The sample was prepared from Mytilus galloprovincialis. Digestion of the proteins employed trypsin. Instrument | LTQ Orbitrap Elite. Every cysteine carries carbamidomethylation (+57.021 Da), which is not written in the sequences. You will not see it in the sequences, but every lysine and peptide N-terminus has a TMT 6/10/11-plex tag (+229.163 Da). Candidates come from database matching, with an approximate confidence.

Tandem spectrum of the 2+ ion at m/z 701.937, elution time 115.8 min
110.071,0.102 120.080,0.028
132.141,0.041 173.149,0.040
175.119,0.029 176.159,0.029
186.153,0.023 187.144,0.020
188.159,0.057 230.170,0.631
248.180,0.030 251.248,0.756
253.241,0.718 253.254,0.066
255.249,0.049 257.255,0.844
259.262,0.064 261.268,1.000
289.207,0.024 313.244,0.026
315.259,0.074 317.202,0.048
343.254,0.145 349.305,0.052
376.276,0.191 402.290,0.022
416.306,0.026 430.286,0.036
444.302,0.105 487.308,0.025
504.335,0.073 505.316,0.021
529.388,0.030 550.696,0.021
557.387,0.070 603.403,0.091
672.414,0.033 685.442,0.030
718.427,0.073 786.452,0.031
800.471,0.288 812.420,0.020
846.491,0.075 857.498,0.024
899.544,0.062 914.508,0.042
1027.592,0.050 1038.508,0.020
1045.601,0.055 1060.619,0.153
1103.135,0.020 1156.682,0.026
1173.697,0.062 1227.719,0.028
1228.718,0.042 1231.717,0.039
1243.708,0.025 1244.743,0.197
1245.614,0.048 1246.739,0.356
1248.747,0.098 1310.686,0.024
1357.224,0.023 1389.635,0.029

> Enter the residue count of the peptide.
8 residues in total.

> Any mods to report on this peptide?
None.

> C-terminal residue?
That is lysine (K).

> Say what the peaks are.
376.276	y1
504.335	y2
603.403	y3
718.427	y4
846.491	y5
1060.619	y7
343.254	b1
444.302	b2
557.387	b3
685.442	b4
800.471	b5
899.544	b6
1027.592	b7
487.308	y2-NH3
315.259	a1
416.306	a2
529.388	a3
230.170	tag ion

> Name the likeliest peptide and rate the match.
- LTLQDVQK | 99%

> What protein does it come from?
CAP-Gly domain-containing linker protein 1 (MGAL_10B010417, A0A8B6HH45), residues 711 to 718.

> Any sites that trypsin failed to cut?
No.